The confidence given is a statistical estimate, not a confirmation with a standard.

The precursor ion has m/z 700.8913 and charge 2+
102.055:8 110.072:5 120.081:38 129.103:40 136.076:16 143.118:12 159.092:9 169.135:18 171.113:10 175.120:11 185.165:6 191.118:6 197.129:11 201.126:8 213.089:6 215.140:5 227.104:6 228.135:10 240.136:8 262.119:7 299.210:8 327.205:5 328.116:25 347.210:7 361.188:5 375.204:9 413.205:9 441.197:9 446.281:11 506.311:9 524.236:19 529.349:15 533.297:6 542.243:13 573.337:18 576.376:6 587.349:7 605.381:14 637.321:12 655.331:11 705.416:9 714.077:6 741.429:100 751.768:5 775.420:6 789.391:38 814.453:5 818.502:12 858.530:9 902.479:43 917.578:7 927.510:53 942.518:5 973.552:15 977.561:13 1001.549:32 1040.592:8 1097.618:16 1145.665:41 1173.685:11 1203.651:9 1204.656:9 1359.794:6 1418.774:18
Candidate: VGFGLWPDIQLR (very strong, 99%)
Modified residues: none | Formula: C67H101N17O16 | Calculated monoisotopic mass: 1399.7612 Da | Error: +4.9 ppm | Share of listed intensity explained: 33% | Bonds covered: 6 of 11 | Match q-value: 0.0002 | Protein match: Glycosyl transferase family 2 (Dvul_2122, A0A0H3AA46) | Protein positions: 315-326 | Protein's organism: Nitratidesulfovibrio vulgaris | Neutral mass: 1399.768 Da
Peak assignments: 120.081 is imm(F) | 129.103 is a2 | 159.092 is imm(W) | 175.120 is y1 | 262.119 is internal GFG | 361.188 is b4 | 375.204 is internal GFGL | 529.349 is y4 | 741.429 is y6 | 927.510 is y7 | 1040.592 is y8 | 1097.618 is y9
Probably mixed in: AFIERGDLVPDDITIPMVLETLKSK, 4+, precursor 700.89. Ions: 576.376 is y5 | 705.416 is y6 | 789.391 is b7 | 818.502 is y7 | 902.479 is b8 | 917.578 is y8 | 1001.549 is b9 | 1145.665 is y10 | 1359.794 is y12

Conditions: The study covers Nitratidesulfovibrio vulgaris str. Hildenborough and Methanococcus maripaludis S2. Experimental condition: material: whole cells; medium: CCMA medium, anaerobic, 37 °C; time: stationary phase. Peptides were generated by digestion with trypsin. MS2 spectra: HCD, acquired on Orbitrap Exploris 480.